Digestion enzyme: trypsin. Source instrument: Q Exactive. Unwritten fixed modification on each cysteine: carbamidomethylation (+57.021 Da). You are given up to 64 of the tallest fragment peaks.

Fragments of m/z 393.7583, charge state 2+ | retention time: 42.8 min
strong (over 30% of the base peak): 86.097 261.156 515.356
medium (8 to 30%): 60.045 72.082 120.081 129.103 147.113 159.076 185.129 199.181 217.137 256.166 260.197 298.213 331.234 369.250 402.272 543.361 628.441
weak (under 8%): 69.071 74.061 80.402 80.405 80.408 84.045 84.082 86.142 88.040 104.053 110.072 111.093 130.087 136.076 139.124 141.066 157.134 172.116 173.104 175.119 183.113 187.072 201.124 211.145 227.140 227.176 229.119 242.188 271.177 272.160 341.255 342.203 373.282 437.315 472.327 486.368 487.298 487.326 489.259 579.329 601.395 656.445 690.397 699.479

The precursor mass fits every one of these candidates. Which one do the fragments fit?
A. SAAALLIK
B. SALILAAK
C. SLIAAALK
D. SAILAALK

Selected: D, SAILAALK.

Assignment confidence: almost certain, 99%
Annotated peaks:
* 86.097 = Imm-L/I
* 515.356 = y_5
* 159.076 = b_2
* 402.272 = y_4
* 256.166 = internal LAA
* 628.441 = y_6
* 260.197 = y_2
* 147.113 = y_1
* 129.103 = y_1-H2O
* 331.234 = y_3
* 199.181 = internal IL-CO
* 369.250 = internal AILA
* 60.045 = a_1
* 298.213 = internal AIL
* 185.129 = internal AI
* 227.176 = internal IL
* 130.087 = y_1-NH3
* 157.134 = internal AI-CO
* 84.082 = Imm-K-NH3
* 272.160 = b_3
* 242.188 = y_2-H2O
* 699.479 = y_7
* 141.066 = b_2-H2O